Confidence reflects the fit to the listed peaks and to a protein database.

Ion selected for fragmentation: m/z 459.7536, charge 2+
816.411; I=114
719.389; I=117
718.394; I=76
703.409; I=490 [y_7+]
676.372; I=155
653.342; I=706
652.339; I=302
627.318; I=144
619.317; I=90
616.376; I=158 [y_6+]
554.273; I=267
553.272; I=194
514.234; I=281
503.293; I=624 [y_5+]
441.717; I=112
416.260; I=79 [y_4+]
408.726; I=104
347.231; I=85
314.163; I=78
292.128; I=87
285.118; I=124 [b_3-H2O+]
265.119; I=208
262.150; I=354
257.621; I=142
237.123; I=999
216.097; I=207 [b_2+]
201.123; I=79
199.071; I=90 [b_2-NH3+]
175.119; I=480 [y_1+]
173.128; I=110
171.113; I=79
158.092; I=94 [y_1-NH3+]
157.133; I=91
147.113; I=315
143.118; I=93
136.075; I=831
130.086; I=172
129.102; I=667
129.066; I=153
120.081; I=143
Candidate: TNSISAVAR
Confidence: 0.99
Formula: C37H67N13O14
Matched intensity: 24%
Bonds covered: 5 of 8
Neutral mass: 917.493 Da

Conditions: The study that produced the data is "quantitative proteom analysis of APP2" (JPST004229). This sample is of Arabidopsis thaliana origin. Digestion enzyme: trypsin. Peptides were fragmented with HCD and the spectra were recorded on Orbitrap Exploris 480.